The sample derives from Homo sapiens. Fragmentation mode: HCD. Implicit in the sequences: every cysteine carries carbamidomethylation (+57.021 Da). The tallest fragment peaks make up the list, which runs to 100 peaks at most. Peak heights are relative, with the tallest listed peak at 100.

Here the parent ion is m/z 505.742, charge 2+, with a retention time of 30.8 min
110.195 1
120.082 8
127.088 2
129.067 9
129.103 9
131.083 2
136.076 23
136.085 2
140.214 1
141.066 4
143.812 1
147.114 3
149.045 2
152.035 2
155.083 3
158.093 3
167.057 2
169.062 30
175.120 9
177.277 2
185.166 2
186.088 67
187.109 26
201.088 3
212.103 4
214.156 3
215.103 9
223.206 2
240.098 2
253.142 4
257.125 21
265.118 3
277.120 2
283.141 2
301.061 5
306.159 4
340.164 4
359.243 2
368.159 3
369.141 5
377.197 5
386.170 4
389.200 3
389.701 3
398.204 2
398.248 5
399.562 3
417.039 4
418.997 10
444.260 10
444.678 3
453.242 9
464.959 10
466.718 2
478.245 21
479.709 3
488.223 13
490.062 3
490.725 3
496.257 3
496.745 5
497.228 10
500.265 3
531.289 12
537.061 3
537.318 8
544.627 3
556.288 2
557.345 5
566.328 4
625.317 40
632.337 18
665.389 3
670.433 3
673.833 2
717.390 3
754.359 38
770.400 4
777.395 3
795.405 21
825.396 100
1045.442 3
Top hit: GQAEFTAMR (99%)
Formula: C42H67N13O14S; Calculated monoisotopic mass: 1009.4651 Da; Neutral mass: 1009.469 Da; Order not fixed by the main ion series: G1-Q2
Fragment assignments:
- 175.120: y1
- 306.159: y2
- 377.197: y3
- 478.245: y4
- 625.317: y5
- 754.359: y6
- 825.396: y7
- 186.088: b2
- 257.125: b3
- 386.170: b4
- 169.062: b2-NH3
- 240.098: b3-NH3
- 368.159: b4-H2O
- 369.141: b4-NH3
- 158.093: a2
- 497.228: precursor-NH3++
- 201.088: internal AE
- 277.120: internal EF
- 120.082: immonium F